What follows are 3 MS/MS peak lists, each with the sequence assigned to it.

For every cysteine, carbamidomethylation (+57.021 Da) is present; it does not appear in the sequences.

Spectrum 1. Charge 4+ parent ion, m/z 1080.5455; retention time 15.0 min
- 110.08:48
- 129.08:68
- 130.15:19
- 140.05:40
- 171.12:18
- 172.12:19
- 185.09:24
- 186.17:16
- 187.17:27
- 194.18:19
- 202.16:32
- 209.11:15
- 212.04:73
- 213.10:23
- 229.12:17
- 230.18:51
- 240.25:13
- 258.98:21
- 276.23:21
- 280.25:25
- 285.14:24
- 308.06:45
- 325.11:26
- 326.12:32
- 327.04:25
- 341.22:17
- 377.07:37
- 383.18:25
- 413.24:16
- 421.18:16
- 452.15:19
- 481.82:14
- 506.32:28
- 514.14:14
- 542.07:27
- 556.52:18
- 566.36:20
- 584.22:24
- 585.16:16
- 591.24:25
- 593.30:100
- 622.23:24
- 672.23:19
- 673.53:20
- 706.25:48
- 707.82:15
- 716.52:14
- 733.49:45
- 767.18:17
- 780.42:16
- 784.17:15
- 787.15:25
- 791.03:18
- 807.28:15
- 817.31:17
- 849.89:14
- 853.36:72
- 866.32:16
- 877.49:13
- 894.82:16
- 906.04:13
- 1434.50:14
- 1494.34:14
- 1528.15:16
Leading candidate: QTIGNSCGTIGLIHAVANNQDKLGFEDGSVLKQFLSETEK
Probability: 0.90
Error: -0.2 ppm | Share of listed intensity explained: 47% | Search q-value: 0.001 | Observed mass: 4318.153 Da
Peak labels:
- 110.08:48 = immonium H
- 129.08:68 = y1-H2O+
- 130.15:19 = unassigned
- 140.05:40 = unassigned
- 171.12:18 = unassigned
- 172.12:19 = unassigned
- 185.09:24 = unassigned
- 186.17:16 = unassigned
- 187.17:27 = unassigned
- 194.18:19 = unassigned
- 202.16:32 = a2+
- 209.11:15 = unassigned
- 212.04:73 = b2-H2O+
- 213.10:23 = unassigned
- 229.12:17 = unassigned
- 230.18:51 = b2+
- 240.25:13 = unassigned
- 258.98:21 = unassigned
- 276.23:21 = y2+
- 280.25:25 = unassigned
- 285.14:24 = unassigned
- 308.06:45 = unassigned
- 325.11:26 = b3-H2O+
- 326.12:32 = b3-NH3+
- 327.04:25 = unassigned
- 341.22:17 = unassigned
- 377.07:37 = y3+
- 383.18:25 = b4-NH3+
- 413.24:16 = unassigned
- 421.18:16 = unassigned
- 452.15:19 = unassigned
- 481.82:14 = unassigned
- 506.32:28 = y4+
- 514.14:14 = b5+
- 542.07:27 = unassigned
- 556.52:18 = unassigned
- 566.36:20 = unassigned
- 584.22:24 = b6-NH3+
- 585.16:16 = unassigned
- 591.24:25 = unassigned
- 593.30:100 = y5+
- 622.23:24 = unassigned
- 672.23:19 = unassigned
- 673.53:20 = unassigned
- 706.25:48 = y6+
- 707.82:15 = unassigned
- 716.52:14 = unassigned
- 733.49:45 = y13++
- 767.18:17 = unassigned
- 780.42:16 = unassigned
- 784.17:15 = unassigned
- 787.15:25 = unassigned
- 791.03:18 = y14++
- 807.28:15 = unassigned
- 817.31:17 = unassigned
- 849.89:14 = unassigned
- 853.36:72 = y7+
- 866.32:16 = unassigned
- 877.49:13 = unassigned
- 894.82:16 = unassigned
- 906.04:13 = unassigned
- 1434.50:14 = y26++
- 1494.34:14 = unassigned
- 1528.15:16 = unassigned

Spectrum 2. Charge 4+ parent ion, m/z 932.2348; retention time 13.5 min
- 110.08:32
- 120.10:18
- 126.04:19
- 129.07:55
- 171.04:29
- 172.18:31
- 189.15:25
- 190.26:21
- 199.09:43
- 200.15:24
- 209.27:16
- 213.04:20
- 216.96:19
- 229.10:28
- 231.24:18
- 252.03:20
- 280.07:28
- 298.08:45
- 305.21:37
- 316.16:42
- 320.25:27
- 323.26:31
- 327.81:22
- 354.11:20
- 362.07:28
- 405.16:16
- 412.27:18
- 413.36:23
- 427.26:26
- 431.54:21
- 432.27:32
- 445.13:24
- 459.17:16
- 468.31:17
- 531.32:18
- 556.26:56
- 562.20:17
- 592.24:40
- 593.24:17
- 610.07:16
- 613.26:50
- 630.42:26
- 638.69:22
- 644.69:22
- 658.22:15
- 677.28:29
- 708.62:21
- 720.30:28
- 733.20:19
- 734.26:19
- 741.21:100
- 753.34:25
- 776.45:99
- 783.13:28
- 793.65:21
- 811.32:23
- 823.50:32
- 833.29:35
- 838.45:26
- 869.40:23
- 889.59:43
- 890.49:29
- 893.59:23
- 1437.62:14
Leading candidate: ESVELPLTHPEYYEEMGIKPPKGVILYGPPGTGK
Probability: 0.90
Error: +1.0 ppm | Share of listed intensity explained: 43% | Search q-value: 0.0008 | Observed mass: 3724.910 Da
Peak labels:
- 110.08:32 = immonium H
- 120.10:18 = unassigned
- 126.04:19 = unassigned
- 129.07:55 = y1-H2O+
- 171.04:29 = unassigned
- 172.18:31 = unassigned
- 189.15:25 = a2+
- 190.26:21 = unassigned
- 199.09:43 = b2-H2O+
- 200.15:24 = unassigned
- 209.27:16 = unassigned
- 213.04:20 = unassigned
- 216.96:19 = b2+
- 229.10:28 = unassigned
- 231.24:18 = unassigned
- 252.03:20 = unassigned
- 280.07:28 = unassigned
- 298.08:45 = b3-H2O+
- 305.21:37 = y3+
- 316.16:42 = b3+
- 320.25:27 = unassigned
- 323.26:31 = unassigned
- 327.81:22 = unassigned
- 354.11:20 = unassigned
- 362.07:28 = y4+
- 405.16:16 = unassigned
- 412.27:18 = unassigned
- 413.36:23 = unassigned
- 427.26:26 = b4-H2O+
- 431.54:21 = unassigned
- 432.27:32 = unassigned
- 445.13:24 = b4+
- 459.17:16 = y5+
- 468.31:17 = unassigned
- 531.32:18 = unassigned
- 556.26:56 = y6+
- 562.20:17 = unassigned
- 592.24:40 = unassigned
- 593.24:17 = unassigned
- 610.07:16 = unassigned
- 613.26:50 = y7+
- 630.42:26 = unassigned
- 638.69:22 = unassigned
- 644.69:22 = unassigned
- 658.22:15 = unassigned
- 677.28:29 = unassigned
- 708.62:21 = unassigned
- 720.30:28 = unassigned
- 733.20:19 = unassigned
- 734.26:19 = unassigned
- 741.21:100 = y15++
- 753.34:25 = unassigned
- 776.45:99 = y8+
- 783.13:28 = unassigned
- 793.65:21 = unassigned
- 811.32:23 = unassigned
- 823.50:32 = unassigned
- 833.29:35 = unassigned
- 838.45:26 = unassigned
- 869.40:23 = b8+
- 889.59:43 = y9+
- 890.49:29 = y9+ iso1
- 893.59:23 = unassigned
- 1437.62:14 = unassigned

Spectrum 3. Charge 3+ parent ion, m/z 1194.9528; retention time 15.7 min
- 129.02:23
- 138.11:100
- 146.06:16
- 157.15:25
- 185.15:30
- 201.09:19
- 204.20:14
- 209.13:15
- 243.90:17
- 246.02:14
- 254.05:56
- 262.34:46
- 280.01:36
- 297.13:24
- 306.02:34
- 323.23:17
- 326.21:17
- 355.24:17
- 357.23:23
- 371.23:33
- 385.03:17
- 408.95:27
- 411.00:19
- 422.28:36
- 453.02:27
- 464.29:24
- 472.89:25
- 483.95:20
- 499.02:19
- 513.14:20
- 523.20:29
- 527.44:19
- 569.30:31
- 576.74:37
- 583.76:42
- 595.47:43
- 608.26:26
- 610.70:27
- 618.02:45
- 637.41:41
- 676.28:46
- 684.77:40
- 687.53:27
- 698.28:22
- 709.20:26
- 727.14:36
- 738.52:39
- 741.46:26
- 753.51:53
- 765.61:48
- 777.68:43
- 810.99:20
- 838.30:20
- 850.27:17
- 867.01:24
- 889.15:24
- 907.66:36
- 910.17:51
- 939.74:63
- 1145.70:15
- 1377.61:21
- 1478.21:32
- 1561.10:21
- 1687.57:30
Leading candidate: LSALNEALALDKVGLNQQLLQLEEENQSVCSR
Probability: 0.90
Error: +0.2 ppm | Share of listed intensity explained: 13% | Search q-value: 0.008 | Observed mass: 3581.837 Da
Peak labels:
- 129.02:23 = unassigned
- 138.11:100 = unassigned
- 146.06:16 = unassigned
- 157.15:25 = y1-H2O+
- 185.15:30 = unassigned
- 201.09:19 = b2+
- 204.20:14 = unassigned
- 209.13:15 = unassigned
- 243.90:17 = unassigned
- 246.02:14 = unassigned
- 254.05:56 = unassigned
- 262.34:46 = y2+
- 280.01:36 = unassigned
- 297.13:24 = unassigned
- 306.02:34 = unassigned
- 323.23:17 = unassigned
- 326.21:17 = unassigned
- 355.24:17 = unassigned
- 357.23:23 = a4+
- 371.23:33 = unassigned
- 385.03:17 = unassigned
- 408.95:27 = unassigned
- 411.00:19 = unassigned
- 422.28:36 = y3+
- 453.02:27 = unassigned
- 464.29:24 = unassigned
- 472.89:25 = unassigned
- 483.95:20 = unassigned
- 499.02:19 = unassigned
- 513.14:20 = unassigned
- 523.20:29 = unassigned
- 527.44:19 = unassigned
- 569.30:31 = unassigned
- 576.74:37 = unassigned
- 583.76:42 = unassigned
- 595.47:43 = unassigned
- 608.26:26 = y5+
- 610.70:27 = unassigned
- 618.02:45 = unassigned
- 637.41:41 = unassigned
- 676.28:46 = unassigned
- 684.77:40 = unassigned
- 687.53:27 = unassigned
- 698.28:22 = unassigned
- 709.20:26 = unassigned
- 727.14:36 = unassigned
- 738.52:39 = unassigned
- 741.46:26 = unassigned
- 753.51:53 = unassigned
- 765.61:48 = unassigned
- 777.68:43 = unassigned
- 810.99:20 = unassigned
- 838.30:20 = unassigned
- 850.27:17 = y7+
- 867.01:24 = b17-H2O++
- 889.15:24 = unassigned
- 907.66:36 = unassigned
- 910.17:51 = unassigned
- 939.74:63 = unassigned
- 1145.70:15 = unassigned
- 1377.61:21 = unassigned
- 1478.21:32 = y26++
- 1561.10:21 = unassigned
- 1687.57:30 = unassigned

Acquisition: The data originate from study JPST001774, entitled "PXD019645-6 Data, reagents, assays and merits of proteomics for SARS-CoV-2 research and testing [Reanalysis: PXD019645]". Digestion: trypsin. Run on Orbitrap Fusion Lumos. Fragment m/z values are accurate only to about 0.5.